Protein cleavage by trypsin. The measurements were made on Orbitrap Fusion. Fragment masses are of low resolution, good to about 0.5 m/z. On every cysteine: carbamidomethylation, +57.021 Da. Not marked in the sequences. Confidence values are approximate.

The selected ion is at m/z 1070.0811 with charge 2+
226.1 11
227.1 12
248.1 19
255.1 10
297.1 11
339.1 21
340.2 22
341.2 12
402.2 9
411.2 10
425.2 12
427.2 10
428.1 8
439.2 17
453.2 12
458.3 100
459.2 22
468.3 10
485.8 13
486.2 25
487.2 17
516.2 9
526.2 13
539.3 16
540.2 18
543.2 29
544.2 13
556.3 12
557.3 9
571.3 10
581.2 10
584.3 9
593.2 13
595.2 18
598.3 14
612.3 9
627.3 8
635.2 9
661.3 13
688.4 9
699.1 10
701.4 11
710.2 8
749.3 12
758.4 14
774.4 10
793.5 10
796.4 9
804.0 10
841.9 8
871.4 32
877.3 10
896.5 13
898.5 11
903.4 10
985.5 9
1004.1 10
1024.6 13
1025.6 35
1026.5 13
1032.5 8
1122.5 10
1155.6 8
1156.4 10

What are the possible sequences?
[Gln->pyro-Glu]-QNLFGSQLLGAMPELVPITK
Confidence: near certain

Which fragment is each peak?
248.1,y(2)
458.3,y(4)
557.3,y(5)
896.5,y(8)
1155.6,y(11)
226.1,b(2)
339.1,b(3)
486.2,b(4)
543.2,b(5)
758.4,b(7)
871.4,b(8)
468.3,b(4)-18
526.2,b(5)-17
612.3,b(6)-18
459.2,y(4) iso1
544.2,b(5) iso1

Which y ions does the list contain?
y2, y4, y5, y8 and y11.

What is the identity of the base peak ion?
The identity of the m/z 458.3 peak is y(4): the last 4 residues (PITK), charge 1+.